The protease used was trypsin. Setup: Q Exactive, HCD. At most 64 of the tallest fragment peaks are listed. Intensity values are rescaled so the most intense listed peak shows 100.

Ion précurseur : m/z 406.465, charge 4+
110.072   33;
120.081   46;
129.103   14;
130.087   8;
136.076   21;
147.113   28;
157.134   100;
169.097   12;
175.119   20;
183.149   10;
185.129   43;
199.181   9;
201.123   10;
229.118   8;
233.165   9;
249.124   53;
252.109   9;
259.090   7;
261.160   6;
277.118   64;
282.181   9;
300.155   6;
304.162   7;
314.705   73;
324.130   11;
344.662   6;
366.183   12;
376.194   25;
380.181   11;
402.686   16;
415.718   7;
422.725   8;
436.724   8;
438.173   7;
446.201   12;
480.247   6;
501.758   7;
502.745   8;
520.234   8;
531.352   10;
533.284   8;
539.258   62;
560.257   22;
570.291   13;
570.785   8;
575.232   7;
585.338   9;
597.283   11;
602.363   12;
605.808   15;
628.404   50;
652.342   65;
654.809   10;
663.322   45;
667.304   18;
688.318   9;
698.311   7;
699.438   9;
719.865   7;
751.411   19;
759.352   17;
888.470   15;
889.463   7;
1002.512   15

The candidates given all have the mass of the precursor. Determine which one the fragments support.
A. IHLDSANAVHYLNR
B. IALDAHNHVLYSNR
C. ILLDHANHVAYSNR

Result: B, IALDAHNHVLYSNR. Ion matches (b and y): 2 for A, 15 for B and 3 for C.

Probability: 99%
Fragment assignments:
y1 175.119
y3 376.194
y4 539.258
y5 652.342
y6 751.411
y7 888.470
y8 1002.512
y8^2 501.758
y9^2 570.291
y10^2 605.808
y11^2 663.322
y12^2 719.865
y12^3 480.247
b2 185.129
b8^2 436.724
y11-NH3^2 654.809
a2 157.134
internal-LD-CO 201.123
internal-LD 229.118
internal-HN 252.109
internal-ALD 300.155
internal-DAH 324.130
internal-DAHN 438.173
imm. H 110.072
imm. Y 136.076